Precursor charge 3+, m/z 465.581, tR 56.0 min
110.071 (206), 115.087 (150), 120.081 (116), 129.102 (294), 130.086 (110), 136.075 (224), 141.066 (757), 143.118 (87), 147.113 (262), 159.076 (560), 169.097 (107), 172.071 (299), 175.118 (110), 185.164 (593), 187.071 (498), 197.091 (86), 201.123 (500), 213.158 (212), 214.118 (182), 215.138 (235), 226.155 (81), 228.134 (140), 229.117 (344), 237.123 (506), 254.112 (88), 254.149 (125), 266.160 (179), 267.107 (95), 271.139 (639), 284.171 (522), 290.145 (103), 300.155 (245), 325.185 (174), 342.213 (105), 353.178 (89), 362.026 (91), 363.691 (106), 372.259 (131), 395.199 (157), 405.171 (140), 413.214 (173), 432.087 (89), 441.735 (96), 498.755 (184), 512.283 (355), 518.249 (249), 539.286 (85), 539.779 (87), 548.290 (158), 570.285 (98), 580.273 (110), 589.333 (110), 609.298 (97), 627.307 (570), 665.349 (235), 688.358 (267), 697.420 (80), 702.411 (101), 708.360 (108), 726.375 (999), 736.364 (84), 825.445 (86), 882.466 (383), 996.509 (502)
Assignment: ADIVNGVVDVEHK
Reliability: 0.99
Chemical formula: C60H99N17O21
Theoretical neutral mass: 1393.7201 Da
Intensity explained: 67%
Bonds covered: 11 of 12
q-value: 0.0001
Neutral mass: 1393.721 Da
Order taken from the database: A1-D2
Marked peaks: 110.071 Imm-H | 129.102 y1-H2O | 130.086 y1-NH3 | 147.113 y1 | 159.076 a2 | 172.071 NG internal | 185.164 IV-CO internal | 187.071 b2 | 201.123 DI-CO internal | 213.158 IV internal | 214.118 VN internal | 229.117 DI internal | 266.160 y2-H2O | 267.107 EH internal | 271.139 VNG internal | 284.171 y2 | 300.155 b3 | 363.691 y6++ | 395.199 y3-H2O | 413.214 y3 | 441.735 y8++ | 498.755 y9++ | 512.283 y4 | 539.286 y10-H2O++ | 539.779 y10-NH3++ | 548.290 y10++ | 570.285 b6 | 609.298 y5-H2O | 627.307 y5 | 708.360 y6-H2O | 726.375 y6 | 825.445 y7 | 882.466 y8 | 996.509 y9

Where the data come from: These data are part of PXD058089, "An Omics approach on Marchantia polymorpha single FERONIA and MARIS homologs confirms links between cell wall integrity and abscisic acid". Origin (species): Marchantia polymorpha. The sample: run type: fraction series; material: thallus with rhizoids; pooled conditions: Tak-1, Tak-2, Mpfer-1, Mpmri-1; extract: strong cation exchange fractionation; fraction: SCX fraction 6. Proteolysis was carried out with trypsin. The peptide ions were fragmented by HCD; the mass spectrometer was Q Exactive Plus.